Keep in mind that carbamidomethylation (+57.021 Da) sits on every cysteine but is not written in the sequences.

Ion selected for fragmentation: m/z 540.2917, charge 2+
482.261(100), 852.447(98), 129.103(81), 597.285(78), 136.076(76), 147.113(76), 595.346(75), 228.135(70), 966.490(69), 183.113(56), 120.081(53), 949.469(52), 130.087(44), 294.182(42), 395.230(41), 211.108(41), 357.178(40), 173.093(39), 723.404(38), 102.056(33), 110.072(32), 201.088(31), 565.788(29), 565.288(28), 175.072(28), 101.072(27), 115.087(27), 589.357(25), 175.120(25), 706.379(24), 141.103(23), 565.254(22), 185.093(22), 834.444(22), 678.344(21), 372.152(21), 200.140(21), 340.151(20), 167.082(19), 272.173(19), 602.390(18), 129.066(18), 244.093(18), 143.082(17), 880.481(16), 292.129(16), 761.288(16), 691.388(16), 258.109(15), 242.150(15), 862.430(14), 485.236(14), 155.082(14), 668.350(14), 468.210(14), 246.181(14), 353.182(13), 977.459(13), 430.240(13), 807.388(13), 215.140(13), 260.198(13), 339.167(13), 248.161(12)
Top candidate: LNEQISTFK - confident, 99%
PTMs: none
Calculated mass: 1078.5659 Da
Explained intensity: 58%
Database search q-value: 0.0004
Source protein: Major antigen-like (LOC116302482, A0A6P8ILJ0)
What each peak is: 147.11 = y1, 294.18 = y2, 395.23 = y3, 482.26 = y4, 595.35 = y5, 723.40 = y6, 852.45 = y7, 966.49 = y8, 228.14 = b2, 357.18 = b3, 485.24 = b4, 129.10 = y1-H2O, 130.09 = y1-NH3, 706.38 = y6-NH3, 834.44 = y7-H2O, 949.47 = y8-NH3, 211.11 = b2-NH3, 339.17 = b3-H2O, 340.15 = b3-NH3, 468.21 = b4-NH3, 200.14 = a2, 242.15 = int. QI, 244.09 = int. NE, 258.11 = int. EQ, 372.15 = int. NEQ, 101.07 = Q immonium, 102.06 = E immonium, 120.08 = F immonium

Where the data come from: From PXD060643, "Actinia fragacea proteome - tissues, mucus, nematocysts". The sample is from Actinia fragacea. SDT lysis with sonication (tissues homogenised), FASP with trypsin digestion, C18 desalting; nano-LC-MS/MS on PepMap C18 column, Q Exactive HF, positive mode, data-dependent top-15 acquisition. Conditions of this sample: extract: SDT buffer protein extract, trypsin digest. The digestion used trypsin. The instrument was Q Exactive HF, and the fragmentation method was HCD.